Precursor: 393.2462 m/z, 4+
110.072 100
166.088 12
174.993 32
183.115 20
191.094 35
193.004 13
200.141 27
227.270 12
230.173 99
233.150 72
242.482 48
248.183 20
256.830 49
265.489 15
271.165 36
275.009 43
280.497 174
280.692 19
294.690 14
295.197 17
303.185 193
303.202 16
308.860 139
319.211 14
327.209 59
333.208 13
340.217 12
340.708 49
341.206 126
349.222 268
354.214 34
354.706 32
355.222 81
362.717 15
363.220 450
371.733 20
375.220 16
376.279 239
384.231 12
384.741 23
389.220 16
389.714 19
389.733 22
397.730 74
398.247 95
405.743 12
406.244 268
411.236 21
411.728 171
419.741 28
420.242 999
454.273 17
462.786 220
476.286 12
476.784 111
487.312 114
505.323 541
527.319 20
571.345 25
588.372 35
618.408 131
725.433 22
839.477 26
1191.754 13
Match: (tmt)-RTTHNIIEK(tmt) (99%)
Chemical formula: C63[13C]8H122N18[15N]2O19
Mass error: +9.7 ppm
Explained intensity: 60%
Cleavages seen: 6 of 8
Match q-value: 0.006
Source protein: Sterol regulatory element-binding protein 2 (SREBF2, Q12772)
Position in protein: 332-340
Taxon: Homo sapiens
Residues the ladder does not order: R1-T3
Annotated peaks: 110.07 (Imm-H); 230.17 (intact tag); 242.48 (b4^3); 280.50 (b5^3); 294.69 (b3^2); 354.21 (b4-H2O^2); 354.71 (b4-NH3^2); 363.22 (b4^2); 376.28 (y1); 411.24 (b5-H2O^2); 411.73 (b5-NH3^2); 420.24 (b5^2); 476.78 (b6^2); 487.31 (y2-H2O); 505.32 (y2); 571.35 (b3-NH3); 588.37 (b3); 618.41 (y3); 725.43 (b4); 839.48 (b5)

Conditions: This sample is of Homo sapiens origin. Experimental condition: strain: SK-MEL-28; material: melanoma cells. Proteolytic enzyme: trypsin. Instrument: Orbitrap Exploris 480 (fragmentation by HCD).